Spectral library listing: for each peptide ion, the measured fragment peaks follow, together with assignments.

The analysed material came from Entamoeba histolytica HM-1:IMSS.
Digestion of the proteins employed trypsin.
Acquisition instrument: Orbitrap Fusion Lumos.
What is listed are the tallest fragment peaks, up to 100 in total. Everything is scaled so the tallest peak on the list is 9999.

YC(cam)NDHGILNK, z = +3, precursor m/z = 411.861
<peaks>
#1 129.066 305
#2 129.102 2981 "y1-H2O"
#3 129.582 296
#4 130.086 1125 "y1-NH3"
#5 131.129 199
#6 133.043 606 "imm. C(cam)"
#7 136.076 9999 "imm. Y"
#8 143.118 151 "internal GI-CO"
#9 145.061 262
#10 147.044 818
#11 147.113 1549 "y1"
#12 161.501 131
#13 169.061 194
#14 171.113 231 "internal GI"
#15 172.072 144
#16 173.056 170
#17 173.093 222
#18 173.128 138
#19 173.900 115
#20 175.119 864
#21 177.102 149
#22 181.097 879
#23 185.129 137
#24 187.144 246
#25 190.083 161
#26 195.077 226
#27 201.124 303
#28 207.112 180
#29 221.145 529
#30 226.082 117
#31 226.119 892
#32 230.058 157
#33 234.144 125
#34 243.109 122
#35 244.129 408 "y2-NH3"
#36 244.213 1293
#37 248.161 124
#38 261.156 964 "y2"
#39 267.116 220
#40 272.652 113
#41 275.081 201 "internal C(cam)N"
#42 276.167 303
#43 288.204 168
#44 294.179 115
#45 300.203 638
#46 307.584 118
#47 324.103 152 "b2"
#48 331.623 205
#49 335.141 184
#50 339.202 156
#51 341.205 163 "y6++"
#52 345.619 124 "b5++"
#53 355.685 118
#54 362.118 120
#55 369.125 215
#56 374.214 125
#57 374.240 399 "y3"
#58 375.238 141
#59 379.172 118
#60 390.108 319 "internal C(cam)ND"
#61 397.291 113
#62 398.240 133 "internal GILN"
#63 398.720 247 "y7++"
#64 403.712 170
#65 405.862 147 "prec-H2O+++"
#66 416.675 293
#67 424.161 148 "internal NDHG"
#68 431.207 148
#69 447.230 123 "y8-NH3++"
#70 455.741 376 "y8++"
#71 466.664 221
#72 487.324 119 "y4"
#73 499.171 282
#74 519.234 204
#75 527.168 238 "internal C(cam)NDH"
#76 527.245 659 "y9-NH3++"
#77 530.274 122
#78 535.756 925 "y9++"
#79 537.241 320
#80 544.346 606 "y5"
#81 552.258 383
#82 567.163 202
#83 584.188 498
#84 595.275 132
#85 623.337 182
#86 650.325 185
#87 669.280 251
#88 679.260 155
#89 680.245 350
#90 681.403 180 "y6"
#91 697.276 688
#92 747.251 196 "b6"
#93 782.358 118
#94 793.336 294
#95 796.428 139 "y7"
#96 800.460 334
#97 810.358 430
#98 903.568 135
#99 924.399 229
#100 925.383 318
</peaks>
P(correct): 99%